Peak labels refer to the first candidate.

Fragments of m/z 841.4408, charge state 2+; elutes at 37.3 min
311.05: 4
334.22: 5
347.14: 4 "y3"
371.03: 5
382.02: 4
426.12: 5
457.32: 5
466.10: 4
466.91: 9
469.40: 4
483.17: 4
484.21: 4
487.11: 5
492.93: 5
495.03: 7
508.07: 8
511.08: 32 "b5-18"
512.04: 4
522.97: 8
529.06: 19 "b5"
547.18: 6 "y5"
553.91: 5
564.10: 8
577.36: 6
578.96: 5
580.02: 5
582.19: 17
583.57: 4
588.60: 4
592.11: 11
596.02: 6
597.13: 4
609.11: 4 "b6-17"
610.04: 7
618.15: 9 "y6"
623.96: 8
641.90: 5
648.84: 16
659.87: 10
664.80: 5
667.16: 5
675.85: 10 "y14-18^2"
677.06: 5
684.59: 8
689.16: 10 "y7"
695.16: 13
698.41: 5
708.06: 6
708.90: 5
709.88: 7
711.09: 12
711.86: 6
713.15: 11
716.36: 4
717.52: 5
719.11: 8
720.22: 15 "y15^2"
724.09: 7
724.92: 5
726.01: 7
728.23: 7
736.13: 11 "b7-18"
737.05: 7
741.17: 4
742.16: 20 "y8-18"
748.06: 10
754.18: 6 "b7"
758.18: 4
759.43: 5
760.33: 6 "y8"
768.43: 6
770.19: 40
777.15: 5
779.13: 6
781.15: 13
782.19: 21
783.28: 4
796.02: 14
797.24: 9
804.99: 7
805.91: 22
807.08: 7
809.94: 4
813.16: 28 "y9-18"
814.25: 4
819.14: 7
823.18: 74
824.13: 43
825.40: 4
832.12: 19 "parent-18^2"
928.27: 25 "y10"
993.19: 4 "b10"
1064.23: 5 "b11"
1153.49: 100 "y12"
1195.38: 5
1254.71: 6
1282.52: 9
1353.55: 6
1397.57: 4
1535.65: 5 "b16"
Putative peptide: LEANTPQPAAAAAETVK (99%)
Mods: none
Precursor error: -0.7 ppm
Bond coverage: 9 of 16

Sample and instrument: Digestion enzyme: trypsin. Mass spectrometer: Orbitrap Fusion Lumos. Fragmentation method: CID. MS2 resolution: low (0.5 m/z tolerance).